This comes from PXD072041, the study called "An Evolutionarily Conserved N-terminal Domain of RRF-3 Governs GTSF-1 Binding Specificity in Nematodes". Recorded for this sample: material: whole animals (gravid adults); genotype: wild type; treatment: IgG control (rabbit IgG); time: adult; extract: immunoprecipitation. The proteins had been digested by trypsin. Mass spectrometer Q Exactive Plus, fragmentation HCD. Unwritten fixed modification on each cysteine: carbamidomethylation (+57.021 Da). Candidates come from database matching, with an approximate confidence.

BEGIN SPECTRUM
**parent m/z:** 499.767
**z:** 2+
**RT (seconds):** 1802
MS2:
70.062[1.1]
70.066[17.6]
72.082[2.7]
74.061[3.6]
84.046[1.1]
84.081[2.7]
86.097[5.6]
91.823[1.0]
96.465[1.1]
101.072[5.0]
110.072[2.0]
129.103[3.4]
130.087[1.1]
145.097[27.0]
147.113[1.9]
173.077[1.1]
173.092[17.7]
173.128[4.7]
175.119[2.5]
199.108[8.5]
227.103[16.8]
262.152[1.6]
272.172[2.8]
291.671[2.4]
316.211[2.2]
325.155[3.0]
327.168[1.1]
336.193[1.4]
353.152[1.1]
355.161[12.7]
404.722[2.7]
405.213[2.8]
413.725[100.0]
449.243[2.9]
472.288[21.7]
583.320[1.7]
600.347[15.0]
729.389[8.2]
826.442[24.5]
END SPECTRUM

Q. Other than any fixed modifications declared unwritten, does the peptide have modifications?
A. None.

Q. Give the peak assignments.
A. 70.066 -> imm P, 74.061 -> a1, 84.046 -> imm E-18, 86.097 -> imm L/I, 101.072 -> imm Q, 145.097 -> a2, 173.092 -> b2, 175.119 -> y1, 199.108 -> int PE-28, 227.103 -> int PE, 262.152 -> y2, 291.671 -> y5-18^2+, 355.161 -> int PEQ, 404.722 -> y7-18^2+, 405.213 -> y7-17^2+, 413.725 -> y7^2+, 449.243 -> y8^2+, 472.288 -> y4, 583.320 -> y5-17, 600.347 -> y5, 729.389 -> y6, 826.442 -> y7

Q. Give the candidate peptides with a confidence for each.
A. TAPEQPLSR (prob. 99%)

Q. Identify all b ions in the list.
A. b2.

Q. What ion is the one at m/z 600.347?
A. It is y5 at m/z 600.347: the last 5 residues (QPLSR), charge 1+.

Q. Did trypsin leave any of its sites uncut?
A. Count: 0.